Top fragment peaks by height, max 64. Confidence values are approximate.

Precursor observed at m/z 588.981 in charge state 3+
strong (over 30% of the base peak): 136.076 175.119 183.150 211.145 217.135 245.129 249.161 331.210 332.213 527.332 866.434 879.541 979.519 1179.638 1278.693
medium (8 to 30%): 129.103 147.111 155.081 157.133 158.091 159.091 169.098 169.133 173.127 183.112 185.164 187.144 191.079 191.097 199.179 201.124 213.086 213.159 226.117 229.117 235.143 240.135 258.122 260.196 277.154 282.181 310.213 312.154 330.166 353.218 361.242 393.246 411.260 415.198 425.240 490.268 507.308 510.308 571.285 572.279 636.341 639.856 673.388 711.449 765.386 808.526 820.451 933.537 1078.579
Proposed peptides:
1) ALDDC[+57.0215]TPLPAAIPAALR - good
Elemental formula: C77H129N21O24S
Calculated mass: 1763.9240 Da
Backbone bonds with an ion: 4 of 16
Order taken from the database: A1-L8, P9-A10, A11-I12, P13-L16
Explained peaks:
  527.33 y5
  175.12 y1
  879.54 y9
  711.45 y7
  510.31 y5-NH3
  158.09 y1-NH3
  157.13 a2

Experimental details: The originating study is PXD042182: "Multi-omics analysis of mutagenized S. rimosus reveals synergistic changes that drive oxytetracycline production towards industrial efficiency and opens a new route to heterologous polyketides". Organism of origin: Streptomyces rimosus subsp. rimosus. Recorded for this sample: material: cells. Digestion of the proteins employed trypsin. These spectra were measured on Q Exactive HF. The software merged each recognised isotope cluster into one peak at charge 1.